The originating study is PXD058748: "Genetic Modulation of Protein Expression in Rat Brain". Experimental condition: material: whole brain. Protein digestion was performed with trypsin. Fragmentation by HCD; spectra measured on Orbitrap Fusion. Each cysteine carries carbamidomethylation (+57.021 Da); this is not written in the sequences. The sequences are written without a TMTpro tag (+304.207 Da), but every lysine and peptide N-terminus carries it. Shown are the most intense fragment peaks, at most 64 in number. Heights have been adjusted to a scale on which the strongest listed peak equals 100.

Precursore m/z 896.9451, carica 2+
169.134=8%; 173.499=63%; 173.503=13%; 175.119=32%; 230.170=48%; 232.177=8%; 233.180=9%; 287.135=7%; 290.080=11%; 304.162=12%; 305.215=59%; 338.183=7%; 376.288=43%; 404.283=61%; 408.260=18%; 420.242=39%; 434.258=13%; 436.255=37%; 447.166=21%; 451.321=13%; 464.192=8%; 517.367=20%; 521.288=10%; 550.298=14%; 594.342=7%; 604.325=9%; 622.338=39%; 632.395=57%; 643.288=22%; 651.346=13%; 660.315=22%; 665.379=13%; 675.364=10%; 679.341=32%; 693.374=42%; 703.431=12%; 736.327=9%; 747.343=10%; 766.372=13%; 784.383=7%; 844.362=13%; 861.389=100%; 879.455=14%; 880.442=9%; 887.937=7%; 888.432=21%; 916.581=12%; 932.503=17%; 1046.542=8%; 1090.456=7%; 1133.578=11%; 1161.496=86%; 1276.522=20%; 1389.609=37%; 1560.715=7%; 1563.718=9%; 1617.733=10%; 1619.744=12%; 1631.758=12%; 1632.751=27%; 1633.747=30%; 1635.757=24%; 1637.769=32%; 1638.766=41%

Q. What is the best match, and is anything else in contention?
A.
1. VLDANDNSPVCER	99%

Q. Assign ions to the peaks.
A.
175.119: y1
304.162: y2
464.192: y3
660.315: y5
747.343: y6
861.389: y7
1090.456: y9
1161.496: y10
1276.522: y11
1389.609: y12
404.283: b1
517.367: b2
632.395: b3
703.431: b4
932.503: b6
1046.542: b7
1133.578: b8
287.135: y2-NH3
447.166: y3-NH3
643.288: y5-NH3
844.362: y7-NH3
376.288: a1
887.937: p-H2O++
888.432: p-NH3++
290.080: internal CE
305.215: intact tag